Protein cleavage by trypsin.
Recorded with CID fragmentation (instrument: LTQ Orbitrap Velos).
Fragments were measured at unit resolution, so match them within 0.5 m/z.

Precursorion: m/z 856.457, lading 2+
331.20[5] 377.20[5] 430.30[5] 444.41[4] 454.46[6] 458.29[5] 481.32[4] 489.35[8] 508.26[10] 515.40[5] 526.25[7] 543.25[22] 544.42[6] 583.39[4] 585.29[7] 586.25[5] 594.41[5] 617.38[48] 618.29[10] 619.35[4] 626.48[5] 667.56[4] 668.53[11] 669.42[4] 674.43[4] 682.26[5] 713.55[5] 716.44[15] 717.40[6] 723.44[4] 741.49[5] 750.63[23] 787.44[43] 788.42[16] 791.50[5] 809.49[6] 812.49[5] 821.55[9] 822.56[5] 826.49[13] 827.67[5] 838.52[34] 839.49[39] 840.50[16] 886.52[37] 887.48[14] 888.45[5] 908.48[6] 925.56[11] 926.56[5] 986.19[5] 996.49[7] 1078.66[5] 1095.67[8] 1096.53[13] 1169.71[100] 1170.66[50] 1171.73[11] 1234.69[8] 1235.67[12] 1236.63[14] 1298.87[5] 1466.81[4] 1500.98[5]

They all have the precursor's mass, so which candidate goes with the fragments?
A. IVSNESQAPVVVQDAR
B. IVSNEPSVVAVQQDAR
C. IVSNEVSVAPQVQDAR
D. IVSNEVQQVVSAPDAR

Candidate B.

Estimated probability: 99%
Peaks accounted for: 1169.71 y11, 1170.66 y11+i, 617.38 y5, 787.44 y7, 886.52 y8, 750.63 y14^2, 543.25 b5, 788.42 y7+i, 716.44 y6, 887.48 y8+i, 826.49 b8, 925.56 b9, 618.29 y5+i, 489.35 y4, 1095.67 b11, 585.29 y11^2, 526.25 b5-17, 996.49 b10, 544.42 b5+i, 809.49 b8-17, 908.48 b9-17, 717.40 y6+i, 926.56 b9+i, 1078.66 b11-17, 515.40 a5, 1298.87 y12, 827.67 b8+i, 1466.81 b14